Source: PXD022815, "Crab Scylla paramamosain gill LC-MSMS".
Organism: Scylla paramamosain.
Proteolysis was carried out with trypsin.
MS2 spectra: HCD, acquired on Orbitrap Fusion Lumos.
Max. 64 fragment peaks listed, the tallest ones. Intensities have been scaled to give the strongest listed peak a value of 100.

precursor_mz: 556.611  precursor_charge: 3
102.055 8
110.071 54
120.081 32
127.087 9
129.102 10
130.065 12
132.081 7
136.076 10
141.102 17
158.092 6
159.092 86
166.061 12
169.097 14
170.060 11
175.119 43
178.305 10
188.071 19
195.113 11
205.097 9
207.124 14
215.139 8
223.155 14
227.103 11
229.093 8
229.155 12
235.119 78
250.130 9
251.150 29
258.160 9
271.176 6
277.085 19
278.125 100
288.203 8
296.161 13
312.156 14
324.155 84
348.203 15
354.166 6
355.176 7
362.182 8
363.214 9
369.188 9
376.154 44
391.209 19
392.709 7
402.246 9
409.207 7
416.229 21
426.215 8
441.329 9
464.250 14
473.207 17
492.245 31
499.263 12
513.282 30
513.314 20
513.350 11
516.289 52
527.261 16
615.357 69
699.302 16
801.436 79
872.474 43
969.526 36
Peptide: M[+15.9949]EVPPEPAWVNNIR
ID confidence: secure, 99%
Modifications: oxidation on M1
Chemical formula: C74H114N20O22S
Monoisotopic mass: 1666.8137 Da
Explained intensity: 49%
Residues whose order the peaks leave open: M1-E2, P5-E6
What each peak is: {"y1 +R": 175.12, "y2 +I": 288.20, "y3 +N": 402.25, "y4 +N": 516.29, "y5 +V": 615.36, "y6 +W": 801.44, "y7 +A": 872.47, "y8 +P": 969.53, "b2 +M[+15.9949]E": 277.09, "b3 +V": 376.15, "b4 +P": 473.21, "b6 +PE": 699.30, "y1-NH3": 158.09, "y2-NH3": 271.18, "y4-NH3": 499.26, "y6-NH3²⁺": 392.71, "b3-CH4SO": 312.16, "b4-CH4SO": 409.21, "int. PPE": 324.16, "int. PAW": 355.18, "int. PPEPA": 492.25, "imm(E)": 102.06, "imm(W)": 159.09}